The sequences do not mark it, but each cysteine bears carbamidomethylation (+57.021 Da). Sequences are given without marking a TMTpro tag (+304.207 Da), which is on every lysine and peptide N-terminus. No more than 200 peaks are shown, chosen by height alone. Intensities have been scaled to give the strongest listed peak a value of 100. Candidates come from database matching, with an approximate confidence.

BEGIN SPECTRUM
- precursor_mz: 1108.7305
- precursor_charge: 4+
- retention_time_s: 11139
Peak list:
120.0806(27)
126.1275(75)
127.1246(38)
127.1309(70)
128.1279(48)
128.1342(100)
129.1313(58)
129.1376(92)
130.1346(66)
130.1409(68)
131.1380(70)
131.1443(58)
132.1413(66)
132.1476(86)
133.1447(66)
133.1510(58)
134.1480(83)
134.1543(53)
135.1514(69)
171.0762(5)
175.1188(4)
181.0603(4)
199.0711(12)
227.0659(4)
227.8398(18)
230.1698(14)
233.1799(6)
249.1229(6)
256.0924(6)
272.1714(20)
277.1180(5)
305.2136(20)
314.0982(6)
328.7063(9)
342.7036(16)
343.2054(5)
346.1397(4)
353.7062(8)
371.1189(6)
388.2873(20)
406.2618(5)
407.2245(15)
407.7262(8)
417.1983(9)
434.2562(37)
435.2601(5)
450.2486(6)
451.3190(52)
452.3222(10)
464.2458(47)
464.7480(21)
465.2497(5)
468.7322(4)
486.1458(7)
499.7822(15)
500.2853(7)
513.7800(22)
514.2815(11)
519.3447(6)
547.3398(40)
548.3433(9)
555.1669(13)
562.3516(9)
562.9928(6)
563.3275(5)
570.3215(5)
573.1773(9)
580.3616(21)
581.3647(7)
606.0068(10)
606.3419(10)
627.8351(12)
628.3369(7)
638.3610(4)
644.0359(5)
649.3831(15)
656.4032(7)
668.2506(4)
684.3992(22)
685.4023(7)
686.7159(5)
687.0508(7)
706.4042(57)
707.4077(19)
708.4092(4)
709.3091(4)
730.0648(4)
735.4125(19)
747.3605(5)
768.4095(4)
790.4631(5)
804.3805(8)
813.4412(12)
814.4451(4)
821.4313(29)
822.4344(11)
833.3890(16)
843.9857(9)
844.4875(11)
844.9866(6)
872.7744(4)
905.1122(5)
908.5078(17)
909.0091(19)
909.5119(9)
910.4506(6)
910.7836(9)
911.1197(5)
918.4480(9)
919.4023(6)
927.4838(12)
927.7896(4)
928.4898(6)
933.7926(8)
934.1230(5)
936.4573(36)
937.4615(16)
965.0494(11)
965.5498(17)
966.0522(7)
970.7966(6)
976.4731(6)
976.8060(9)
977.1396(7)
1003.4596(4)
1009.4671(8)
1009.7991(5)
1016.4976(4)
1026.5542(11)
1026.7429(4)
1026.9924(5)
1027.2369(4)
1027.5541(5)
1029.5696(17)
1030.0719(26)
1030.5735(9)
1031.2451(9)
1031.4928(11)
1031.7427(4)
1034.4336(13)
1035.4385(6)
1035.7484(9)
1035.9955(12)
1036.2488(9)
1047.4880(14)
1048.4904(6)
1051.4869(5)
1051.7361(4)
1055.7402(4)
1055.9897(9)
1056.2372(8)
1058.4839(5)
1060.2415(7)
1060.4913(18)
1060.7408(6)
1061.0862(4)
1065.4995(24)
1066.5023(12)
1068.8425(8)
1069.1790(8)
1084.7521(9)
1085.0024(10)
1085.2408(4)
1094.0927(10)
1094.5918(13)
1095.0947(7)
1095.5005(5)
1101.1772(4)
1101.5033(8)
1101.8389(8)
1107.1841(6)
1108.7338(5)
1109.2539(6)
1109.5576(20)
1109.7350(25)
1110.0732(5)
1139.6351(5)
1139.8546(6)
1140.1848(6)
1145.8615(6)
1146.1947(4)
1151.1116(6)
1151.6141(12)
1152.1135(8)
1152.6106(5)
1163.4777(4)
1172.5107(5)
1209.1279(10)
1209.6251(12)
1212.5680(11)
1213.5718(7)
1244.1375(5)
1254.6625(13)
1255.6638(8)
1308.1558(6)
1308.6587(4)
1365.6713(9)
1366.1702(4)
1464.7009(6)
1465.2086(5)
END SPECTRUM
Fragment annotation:
  120.0806 immonium F
  126.1275 reporter
  127.1246 reporter
  127.1309 reporter
  128.1279 reporter
  128.1342 reporter
  129.1313 reporter
  129.1376 reporter
  130.1346 reporter
  130.1409 reporter
  131.1380 reporter
  131.1443 reporter
  132.1413 reporter
  132.1476 reporter
  133.1447 reporter
  133.1510 reporter
  134.1480 reporter
  134.1543 reporter
  135.1514 reporter
  249.1229 internal EF-CO
  277.1180 internal EF
  305.2136 intact tag
  342.7036 b3 2+
  343.2054 b3 2+ iso1
  353.7062 y4-H3PO4 2+
  406.2618 a1
  407.2245 b4 2+
  407.7262 b4 2+ iso1
  434.2562 b1
  435.2601 b1 iso1
  451.3190 y1
  452.3222 y1 iso1
  464.2458 b5 2+
  464.7480 b5 2+ iso1
  465.2497 b5 2+ iso2
  468.7322 y6-H3PO4 2+
  513.7800 b6 2+
  514.2815 b6 2+ iso1
  519.3447 a2
  547.3398 b2
  548.3433 b2 iso1
  562.3516 y2-H2O
  562.9928 b9 3+
  563.3275 b9 3+ iso1
  570.3215 b7 2+
  580.3616 y2
  581.3647 y2 iso1
  606.0068 b10 3+
  606.3419 b10 3+ iso1
  627.8351 b8 2+
  628.3369 b8 2+ iso1
  649.3831 y3-H3PO4
  656.4032 a3
  684.3992 b3
  685.4023 b3 iso1
  686.7159 b12 3+
  687.0508 b12 3+ iso1
  706.4042 y4-H3PO4
  707.4077 y4-H3PO4 iso1
  708.4092 y4-H3PO4 iso2
  747.3605 y3
  790.4631 internal LDKE
  804.3805 y4
  813.4412 b4
  814.4451 b4 iso1
  821.4313 y5-H3PO4
  822.4344 y5-H3PO4 iso1
  843.9857 b9 2+
  844.4875 b9 2+ iso1
  844.9866 b9 2+ iso2
  908.5078 b10 2+
  909.0091 b10 2+ iso1
  909.5119 b10 2+ iso2
  910.4506 b5-NH3
  919.4023 y5
  927.4838 b5
  928.4898 b5 iso1
  936.4573 y6-H3PO4
  937.4615 y6-H3PO4 iso1
  965.0494 b11 2+
  965.5498 b11 2+ iso1
  966.0522 b11 2+ iso2
  1026.5542 b6
  1029.5696 b12 2+
  1030.0719 b12 2+ iso1
  1030.5735 b12 2+ iso2
  1034.4336 y6
  1035.4385 y6 iso1
  1065.4995 y7-H3PO4
  1066.5023 y7-H3PO4 iso1
  1094.0927 b13 2+
  1094.5918 b13 2+ iso1
  1095.0947 b13 2+ iso2
  1108.7338 precursor 4+
  1139.6351 b7
  1151.1116 b14 2+
  1151.6141 b14 2+ iso1
  1152.1135 b14 2+ iso2
  1152.6106 b14 2+ iso3
  1163.4777 y7
  1212.5680 y8-H3PO4
  1213.5718 y8-H3PO4 iso1
  1254.6625 b8
  1255.6638 b8 iso1
Likeliest peptide: ELHENVLDKELEENDS[+79.9663]ENS[+79.9663]EFEDDGS[+79.9663]EK
Estimated confidence: very likely, 90%
Elemental formula: C158[13C]21H281N38[15N]6O79P3
Calculated mass: 4430.9063 Da
Precursor error: -3.0 ppm
Bonds covered: 21 of 27
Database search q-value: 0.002
Protein's organism: Homo sapiens
Residues whose order the peaks leave open: D15-F21

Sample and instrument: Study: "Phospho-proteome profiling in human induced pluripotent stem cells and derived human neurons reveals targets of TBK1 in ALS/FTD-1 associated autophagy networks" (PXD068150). Biological source: Homo sapiens. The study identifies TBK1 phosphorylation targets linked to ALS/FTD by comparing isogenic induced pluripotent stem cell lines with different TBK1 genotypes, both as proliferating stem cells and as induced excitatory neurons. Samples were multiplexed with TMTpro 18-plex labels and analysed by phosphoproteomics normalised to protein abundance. Recorded for this sample: method: TMTpro 18-plex, Orbitrap HCD MS2. The peptides result from digestion with trypsin. How were the ions fragmented? By HCD.